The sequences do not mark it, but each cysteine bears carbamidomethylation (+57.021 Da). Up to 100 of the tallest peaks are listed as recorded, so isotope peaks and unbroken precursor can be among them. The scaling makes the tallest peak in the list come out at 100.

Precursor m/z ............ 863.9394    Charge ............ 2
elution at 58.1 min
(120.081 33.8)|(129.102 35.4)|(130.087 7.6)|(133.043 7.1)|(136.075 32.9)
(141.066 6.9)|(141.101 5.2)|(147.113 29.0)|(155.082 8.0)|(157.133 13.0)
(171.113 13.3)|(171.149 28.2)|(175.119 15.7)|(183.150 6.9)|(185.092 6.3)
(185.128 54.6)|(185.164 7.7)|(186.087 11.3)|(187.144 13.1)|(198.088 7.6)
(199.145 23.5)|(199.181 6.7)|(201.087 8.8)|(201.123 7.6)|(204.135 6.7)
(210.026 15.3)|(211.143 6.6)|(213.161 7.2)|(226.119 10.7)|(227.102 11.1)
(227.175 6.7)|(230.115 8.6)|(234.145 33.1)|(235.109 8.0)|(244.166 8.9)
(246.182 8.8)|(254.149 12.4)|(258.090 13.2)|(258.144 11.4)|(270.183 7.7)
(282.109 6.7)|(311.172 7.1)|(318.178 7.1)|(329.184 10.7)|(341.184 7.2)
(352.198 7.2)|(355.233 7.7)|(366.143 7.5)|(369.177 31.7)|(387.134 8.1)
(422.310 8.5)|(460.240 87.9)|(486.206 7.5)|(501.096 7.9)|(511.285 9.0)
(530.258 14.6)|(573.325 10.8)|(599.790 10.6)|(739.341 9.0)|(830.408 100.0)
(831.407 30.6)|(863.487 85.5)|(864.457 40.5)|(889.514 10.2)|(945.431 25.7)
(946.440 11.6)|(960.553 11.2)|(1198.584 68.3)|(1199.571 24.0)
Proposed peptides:
- ALLGSSPGVDPCLPESK - confident
Molecular formula: C74H123N19O26S | Bond coverage: 9 of 16 | Protein: Uncharacterized protein (PANT1444_LOCUS10909, A0A7S0EQ72) | Residues: 219-235 | Order not shown by the fragments: A1-L2, L3-G4, P7-V9, P11-C12, P14-E15
Fragment annotation: y1-H2O+ (129.102) | y1-NH3+ (130.087) | imm(C(cam)) (133.043) | y1+ (147.113) | int(PG) (155.082) | a2+ (157.133) | int(LG) (171.113) | int(LP-CO) (183.150) | int(SP) (185.092) | b2+ (185.128) | int(LL-CO) (199.181) | int(LP) (211.143) | int(PE) (227.102) | int(LL) (227.175) | y2+ (234.145) | int(PGV) (254.149) | int(PC) (258.090) | int(LGS) (258.144) | int(SPGV) (341.184) | b4+ (355.233) | int(PGVD) (369.177) | y4+ (460.240) | b6-H2O+ (511.285) | y5+ (573.325) | y11++ (599.790) | y7+ (830.408) | y7+ isotope (831.407) | y8+ (945.431) | y8+ isotope (946.440) | y11+ (1198.584)

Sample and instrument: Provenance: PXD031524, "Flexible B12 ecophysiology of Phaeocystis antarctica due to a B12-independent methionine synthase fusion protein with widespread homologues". The sample comes from Phaeocystis antarctica. Proteolytic enzyme: trypsin. Instrument = Q Exactive.